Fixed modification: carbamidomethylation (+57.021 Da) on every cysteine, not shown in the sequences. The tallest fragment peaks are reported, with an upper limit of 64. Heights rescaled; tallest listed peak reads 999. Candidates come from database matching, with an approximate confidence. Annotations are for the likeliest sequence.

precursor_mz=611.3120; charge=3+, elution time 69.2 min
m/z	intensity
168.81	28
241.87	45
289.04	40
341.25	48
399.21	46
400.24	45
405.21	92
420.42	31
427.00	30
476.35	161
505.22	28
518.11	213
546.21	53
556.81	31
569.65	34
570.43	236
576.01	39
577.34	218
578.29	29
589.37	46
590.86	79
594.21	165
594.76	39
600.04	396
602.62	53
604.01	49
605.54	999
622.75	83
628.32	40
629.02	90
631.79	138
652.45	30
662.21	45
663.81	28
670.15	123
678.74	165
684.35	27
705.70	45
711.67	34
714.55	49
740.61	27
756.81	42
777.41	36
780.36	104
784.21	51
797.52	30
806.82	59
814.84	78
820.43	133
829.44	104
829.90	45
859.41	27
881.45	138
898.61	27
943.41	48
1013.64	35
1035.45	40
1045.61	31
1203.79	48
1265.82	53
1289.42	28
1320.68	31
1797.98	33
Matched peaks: 405.21 [y3 +MVR] | 476.35 [y4 +A] | 577.34 [y5 +T] | 1035.45 [y9] | 518.11 [y9^2] | 631.79 [y11^2 +NI] | 570.43 [b6] | 684.35 [b7 +N] | 797.52 [b8 +I] | 399.21 [b8^2] | 898.61 [b9 +T] | 1013.64 [b10 +D] | 628.32 [b12^2 +NQ] | 678.74 [b13^2 +T] | 714.55 [b14^2 +A] | 780.36 [b15^2 +M] | 829.44 [b16^2 +V] | 622.75 [y11-H2O^2] | 881.45 [b9-NH3] | 670.15 [b13-H2O^2] | 820.43 [b16-H2O^2] | 605.54 [p-H2O^3] | 578.29 [y5 M+1]
Call: GKVDAVNITDNQTAMVR (0.99)
Formula: C75H130N24O27S; Intensity explained: 60%; Backbone bonds with an ion: 10 of 16; Organism: Desulfonema magnum; Order taken from the database: G1-V6, N11-Q12

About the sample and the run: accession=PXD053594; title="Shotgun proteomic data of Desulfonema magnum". The material is from Desulfonema magnum str. Montpellier. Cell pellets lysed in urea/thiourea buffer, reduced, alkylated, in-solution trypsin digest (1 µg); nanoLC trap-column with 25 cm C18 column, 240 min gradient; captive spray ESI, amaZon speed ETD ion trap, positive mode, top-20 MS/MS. Sample conditions: material: cells; medium: benzoate; extract: whole-cell lysate, in-solution tryptic digest (shotgun). enzyme=trypsin. MS used: Bruker Daltonics amaZon series. Fragments were measured at unit resolution, so match them within 0.5 m/z.